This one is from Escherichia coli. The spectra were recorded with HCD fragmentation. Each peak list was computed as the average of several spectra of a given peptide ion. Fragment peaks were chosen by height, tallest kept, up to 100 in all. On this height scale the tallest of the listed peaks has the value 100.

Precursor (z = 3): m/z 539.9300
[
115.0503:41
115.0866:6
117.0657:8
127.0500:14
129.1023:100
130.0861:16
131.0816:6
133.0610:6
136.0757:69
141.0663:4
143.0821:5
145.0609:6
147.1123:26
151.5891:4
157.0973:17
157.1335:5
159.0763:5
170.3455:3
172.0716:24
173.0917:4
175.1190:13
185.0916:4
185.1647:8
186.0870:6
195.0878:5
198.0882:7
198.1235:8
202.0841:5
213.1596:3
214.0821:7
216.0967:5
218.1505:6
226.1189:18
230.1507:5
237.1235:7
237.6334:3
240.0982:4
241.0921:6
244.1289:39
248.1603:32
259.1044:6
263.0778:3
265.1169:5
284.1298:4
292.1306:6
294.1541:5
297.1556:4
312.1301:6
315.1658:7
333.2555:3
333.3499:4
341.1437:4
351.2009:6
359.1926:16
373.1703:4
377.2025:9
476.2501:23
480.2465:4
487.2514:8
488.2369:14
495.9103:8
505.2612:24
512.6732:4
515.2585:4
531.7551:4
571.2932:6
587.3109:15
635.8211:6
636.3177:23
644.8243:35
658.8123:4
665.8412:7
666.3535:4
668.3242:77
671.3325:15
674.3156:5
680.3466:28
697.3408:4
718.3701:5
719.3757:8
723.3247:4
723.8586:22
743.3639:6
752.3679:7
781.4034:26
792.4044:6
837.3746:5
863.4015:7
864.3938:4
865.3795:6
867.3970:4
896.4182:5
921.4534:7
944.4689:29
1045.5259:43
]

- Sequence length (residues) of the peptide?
  A total of 15 residues.

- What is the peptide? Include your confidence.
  {"GGGSAN(+0.98)KTYLYQETK": "secure, 99%"}

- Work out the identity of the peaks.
  147.11	y1
248.16	y2
377.20	y3
505.26	y4
668.32	y5
781.40	y6
944.47	y7
1045.53	y8
587.31	y9++
644.82	y10++
680.35	y11++
723.86	y12++
752.37	y13++
115.05	b2
172.07	b3
259.10	b4
674.32	b8
837.37	b9
129.10	y1-H2O
130.09	y1-NH3
230.15	y2-H2O
359.19	y3-H2O
487.25	y4-H2O
488.24	y4-NH3
244.13	y4-H2O++
635.82	y10-H2O++
636.32	y10-NH3++
671.33	y11-H2O++
743.36	y13-H2O++
241.09	b4-H2O
312.13	b5-H2O
117.07	GS-CO internal
127.05	GS-H2O internal
131.08	SA-CO internal
141.07	SA-H2O internal
145.06	GS internal
159.08	SA internal
198.09	GSA-H2O internal
202.08	GGS internal
216.10	GSA internal
237.12	TY-CO internal
265.12	TY internal
292.13	YQ internal
315.17	AN(+0.98)K internal
136.08	imm. Y

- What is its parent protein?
  Fumarate hydratase class I, aerobic (fumA, P0AC33), residues 186 to 200; it is shared, with other genes numbering 1.

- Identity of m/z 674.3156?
  The peak at m/z 674.3156 comes from b8, that is, the first 8 residues (GGGSANKT), charge 1+.

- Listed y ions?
  y1, y2, y3, y4, y5, y6, y7, y8, y9, y10, y11, y12 and y13.

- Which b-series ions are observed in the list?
  b2, b3, b4, b8 and b9.